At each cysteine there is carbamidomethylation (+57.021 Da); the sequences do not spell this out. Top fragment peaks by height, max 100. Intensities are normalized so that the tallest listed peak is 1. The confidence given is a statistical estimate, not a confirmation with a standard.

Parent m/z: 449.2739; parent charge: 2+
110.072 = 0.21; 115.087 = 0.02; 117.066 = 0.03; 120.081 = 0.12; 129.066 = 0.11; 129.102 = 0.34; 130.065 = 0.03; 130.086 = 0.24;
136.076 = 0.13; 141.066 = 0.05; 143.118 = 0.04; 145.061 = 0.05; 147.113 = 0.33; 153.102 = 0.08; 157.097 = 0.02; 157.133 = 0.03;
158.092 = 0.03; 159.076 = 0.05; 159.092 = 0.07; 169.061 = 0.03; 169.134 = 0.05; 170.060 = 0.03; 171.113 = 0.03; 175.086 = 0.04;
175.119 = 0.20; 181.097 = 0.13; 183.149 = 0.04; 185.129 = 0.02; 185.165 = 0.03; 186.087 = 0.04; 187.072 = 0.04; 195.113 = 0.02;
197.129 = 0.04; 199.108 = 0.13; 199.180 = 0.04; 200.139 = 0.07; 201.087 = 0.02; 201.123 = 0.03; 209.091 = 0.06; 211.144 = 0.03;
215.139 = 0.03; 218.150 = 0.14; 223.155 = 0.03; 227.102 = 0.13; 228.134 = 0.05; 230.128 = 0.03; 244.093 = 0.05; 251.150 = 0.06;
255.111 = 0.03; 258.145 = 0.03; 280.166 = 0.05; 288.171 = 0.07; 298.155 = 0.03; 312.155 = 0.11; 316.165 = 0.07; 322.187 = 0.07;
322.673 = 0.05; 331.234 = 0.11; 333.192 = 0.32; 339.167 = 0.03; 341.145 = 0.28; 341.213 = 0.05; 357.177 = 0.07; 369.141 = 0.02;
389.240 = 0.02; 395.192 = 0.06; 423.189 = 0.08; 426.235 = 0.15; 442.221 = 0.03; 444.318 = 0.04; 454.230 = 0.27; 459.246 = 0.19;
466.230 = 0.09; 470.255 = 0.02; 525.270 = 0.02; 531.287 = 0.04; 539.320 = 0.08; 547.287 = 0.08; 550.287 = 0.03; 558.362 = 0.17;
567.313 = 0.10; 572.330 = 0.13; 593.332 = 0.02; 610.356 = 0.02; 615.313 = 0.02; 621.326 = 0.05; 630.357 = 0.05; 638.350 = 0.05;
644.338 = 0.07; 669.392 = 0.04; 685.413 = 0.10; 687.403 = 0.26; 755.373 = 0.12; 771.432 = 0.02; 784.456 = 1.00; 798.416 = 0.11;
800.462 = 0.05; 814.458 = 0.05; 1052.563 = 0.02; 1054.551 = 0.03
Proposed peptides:
1) IPENILAK (99%)
Modifications: none; Formula: C41H72N10O12; Calculated monoisotopic mass: 896.5331 Da; Order not shown by the fragments: none
What each peak is:
y1-18 129.102
y1-17 130.086
y1 147.113
a2 183.149
y2-18 200.139
y2-17 201.123
b2 211.144
y2 218.150
y3 331.234
internal ENI-18 339.167
internal PEN 341.145
internal ENI 357.177
a4 426.235
y4 444.318
b4 454.230
a5 539.320
b5-17 550.287
y5 558.362
b5 567.313
internal PENILA 638.350
y6-18 669.392
y6 687.403
y7 784.456

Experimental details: Species in the dataset: Spodoptera frugiperda and Trichoplusia ni. The sample: strain: Sf21; material: cells; extract: tryptic peptides, high pH reversed-phase prefractionated; method: MaxQuant Andromeda peak list, HCD FTMS. Peptides were produced with trypsin as the protease. Fragment m/z values are singly charged equivalents where a charge could be assigned, and as recorded otherwise.